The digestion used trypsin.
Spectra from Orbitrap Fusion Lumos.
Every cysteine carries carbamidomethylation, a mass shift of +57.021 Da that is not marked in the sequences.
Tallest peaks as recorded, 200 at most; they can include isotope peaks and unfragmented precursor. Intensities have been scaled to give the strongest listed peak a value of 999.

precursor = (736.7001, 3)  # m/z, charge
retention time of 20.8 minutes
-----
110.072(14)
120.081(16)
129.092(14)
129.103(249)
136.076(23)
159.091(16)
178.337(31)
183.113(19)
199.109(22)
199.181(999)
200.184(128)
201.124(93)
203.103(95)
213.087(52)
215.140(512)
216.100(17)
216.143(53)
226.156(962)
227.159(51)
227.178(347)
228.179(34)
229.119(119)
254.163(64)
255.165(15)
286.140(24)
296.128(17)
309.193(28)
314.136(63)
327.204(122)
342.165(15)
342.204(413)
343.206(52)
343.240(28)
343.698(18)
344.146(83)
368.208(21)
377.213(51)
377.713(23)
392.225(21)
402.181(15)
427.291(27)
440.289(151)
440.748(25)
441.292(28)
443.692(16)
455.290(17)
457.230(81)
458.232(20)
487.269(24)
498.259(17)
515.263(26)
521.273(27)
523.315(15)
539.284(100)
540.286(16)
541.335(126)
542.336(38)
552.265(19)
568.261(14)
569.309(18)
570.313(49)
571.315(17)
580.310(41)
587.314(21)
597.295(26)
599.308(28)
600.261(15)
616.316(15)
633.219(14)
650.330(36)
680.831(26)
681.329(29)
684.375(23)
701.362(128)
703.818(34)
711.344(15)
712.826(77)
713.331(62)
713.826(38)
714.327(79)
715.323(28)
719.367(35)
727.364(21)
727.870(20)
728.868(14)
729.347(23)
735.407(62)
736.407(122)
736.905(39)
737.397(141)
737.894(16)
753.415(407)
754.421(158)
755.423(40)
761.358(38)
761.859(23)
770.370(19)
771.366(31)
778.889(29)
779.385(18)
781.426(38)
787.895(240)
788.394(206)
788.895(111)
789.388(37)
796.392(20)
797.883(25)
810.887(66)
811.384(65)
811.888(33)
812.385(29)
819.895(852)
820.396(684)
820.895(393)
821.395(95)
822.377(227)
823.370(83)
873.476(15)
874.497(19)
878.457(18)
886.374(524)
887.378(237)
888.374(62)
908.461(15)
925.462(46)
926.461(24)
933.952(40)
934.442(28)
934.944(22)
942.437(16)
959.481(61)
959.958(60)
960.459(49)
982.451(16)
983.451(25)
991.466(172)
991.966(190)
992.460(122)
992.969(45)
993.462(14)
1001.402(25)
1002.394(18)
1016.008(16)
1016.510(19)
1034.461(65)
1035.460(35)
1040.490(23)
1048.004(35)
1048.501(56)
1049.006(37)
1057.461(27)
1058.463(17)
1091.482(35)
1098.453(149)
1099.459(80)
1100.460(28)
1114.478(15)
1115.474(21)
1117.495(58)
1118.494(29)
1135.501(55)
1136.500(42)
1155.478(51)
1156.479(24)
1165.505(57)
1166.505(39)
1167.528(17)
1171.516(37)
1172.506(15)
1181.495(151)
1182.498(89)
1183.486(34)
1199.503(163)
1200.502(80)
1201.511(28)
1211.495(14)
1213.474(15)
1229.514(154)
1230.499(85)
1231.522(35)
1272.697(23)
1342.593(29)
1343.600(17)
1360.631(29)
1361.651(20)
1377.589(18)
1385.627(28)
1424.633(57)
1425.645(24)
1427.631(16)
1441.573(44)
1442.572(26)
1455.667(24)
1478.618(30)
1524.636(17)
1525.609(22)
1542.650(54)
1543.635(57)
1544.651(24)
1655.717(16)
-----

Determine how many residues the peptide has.
Residue count: 20.

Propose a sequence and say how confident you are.
LLDLDPRPTM[Oxidation]DGDPDTPKPV (95%)

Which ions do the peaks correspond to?
* 199.109 = int(PT)
* 199.181 = a2+
* 200.184 = a2+ isotope
* 201.124 = int(LD-CO)
* 213.087 = int(DP)
* 215.140 = y2+
* 216.143 = y2+ isotope
* 226.156 = int(PK)
* 227.159 = int(PK) isotope
* 227.178 = b2+
* 228.179 = b2+ isotope
* 229.119 = int(LD)
* 254.163 = int(PR)
* 255.165 = int(PR) isotope
* 309.193 = int(TPK-H2O)
* 314.136 = int(PDT)
* 327.204 = int(TPK)
* 342.204 = b3+
* 343.206 = b3+ isotope
* 343.240 = y3+
* 344.146 = int(DLD)
* 368.208 = y7-H2O++
* 377.213 = y7++
* 377.713 = y7++ isotope
* 427.291 = a4+
* 440.289 = y4+
* 441.292 = y4+ isotope
* 455.290 = b4+
* 457.230 = int(LDLD)
* 458.232 = int(LDLD) isotope
* 539.284 = int(PDTPK)
* 540.286 = int(PDTPK) isotope
* 541.335 = y5+
* 542.336 = y5+ isotope
* 570.313 = b5+
* 571.315 = b5+ isotope
* 633.219 = int(PTM[Oxidation]DGD)
* 714.327 = int(PRPTM[Oxidation]D)
* 753.415 = y7+
* 754.421 = y7+ isotope
* 755.423 = y7+ 2nd isotope
* 771.366 = y14++
* 787.895 = y15-CH4SO++
* 788.394 = y15-CH4SO++ isotope
* 788.895 = y15-CH4SO++ 2nd isotope
* 810.887 = y15-H2O++
* 811.384 = y15-H2O++ isotope
* 811.888 = y15-H2O++ 2nd isotope
* 812.385 = y15-H2O++ 3rd isotope
* 819.895 = y15++
* 820.396 = y15++ isotope
* 820.895 = y15++ 2nd isotope
* 821.395 = y15++ 3rd isotope
* 925.462 = y9+
* 926.461 = y9+ isotope
* 933.952 = y17++
* 982.451 = y18-H2O++
* 991.466 = y18++
* 991.966 = y18++ isotope
* 992.460 = y18++ 2nd isotope
* 992.969 = y18++ 3rd isotope
* 1016.008 = y19-CH4SO++
* 1016.510 = y19-CH4SO++ isotope
* 1040.490 = y10+
* 1048.004 = y19++
* 1048.501 = y19++ isotope
* 1049.006 = y19++ 2nd isotope
* 1385.627 = y13+
* 1455.667 = b13+

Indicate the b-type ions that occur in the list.
b2, b3, b4, b5 and b13.

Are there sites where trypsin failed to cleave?
Zero.

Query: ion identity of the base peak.
The ion a2+ gives the peak at m/z 199.181; it corresponds to the first 2 residues (LL), charge 1+, minus CO.

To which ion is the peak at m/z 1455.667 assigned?
The peak at m/z 1455.667 belongs to b13+, i.e. the first 13 residues (LLDLDPRPTMDGD), charge 1+.